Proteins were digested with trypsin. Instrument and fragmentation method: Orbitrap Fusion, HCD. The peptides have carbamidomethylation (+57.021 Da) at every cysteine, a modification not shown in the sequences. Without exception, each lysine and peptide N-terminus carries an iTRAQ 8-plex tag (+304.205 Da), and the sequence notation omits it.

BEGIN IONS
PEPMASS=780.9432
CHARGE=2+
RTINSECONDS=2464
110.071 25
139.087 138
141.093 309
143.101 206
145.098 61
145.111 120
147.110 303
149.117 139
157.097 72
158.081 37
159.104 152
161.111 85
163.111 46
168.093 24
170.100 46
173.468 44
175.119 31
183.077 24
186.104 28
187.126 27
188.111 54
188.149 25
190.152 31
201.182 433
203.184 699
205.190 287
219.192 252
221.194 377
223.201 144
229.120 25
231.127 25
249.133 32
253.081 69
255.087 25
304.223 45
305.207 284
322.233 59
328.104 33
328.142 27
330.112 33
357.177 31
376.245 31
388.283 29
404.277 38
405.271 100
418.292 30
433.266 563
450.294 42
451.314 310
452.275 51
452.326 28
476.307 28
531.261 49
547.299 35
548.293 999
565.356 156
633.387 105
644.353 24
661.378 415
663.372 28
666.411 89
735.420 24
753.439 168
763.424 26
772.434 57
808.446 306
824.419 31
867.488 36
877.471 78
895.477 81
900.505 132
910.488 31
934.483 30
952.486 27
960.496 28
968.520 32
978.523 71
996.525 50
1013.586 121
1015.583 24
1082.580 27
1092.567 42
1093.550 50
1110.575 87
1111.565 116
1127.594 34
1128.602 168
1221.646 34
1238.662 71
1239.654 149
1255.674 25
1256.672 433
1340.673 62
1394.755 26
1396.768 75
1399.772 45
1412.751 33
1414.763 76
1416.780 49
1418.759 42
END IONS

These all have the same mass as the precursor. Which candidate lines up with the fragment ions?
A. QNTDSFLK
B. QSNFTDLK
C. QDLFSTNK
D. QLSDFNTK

C fits best.

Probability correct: 99%
Fragment annotation:
- 405.271: a1
- 433.266: b1
- 451.314: y1
- 531.261: b2-NH3
- 548.293: b2
- 565.356: y2
- 633.387: a3
- 644.353: b3-NH3
- 661.378: b3
- 666.411: y3
- 735.420: y4-H2O
- 753.439: y4
- 772.434: prec-NH3(2+)
- 808.446: b4
- 867.488: a5
- 877.471: b5-H2O
- 895.477: b5
- 900.505: y5
- 978.523: b6-H2O
- 996.525: b6
- 1013.586: y6
- 1092.567: b7-H2O
- 1093.550: b7-NH3
- 1110.575: b7
- 1128.602: y7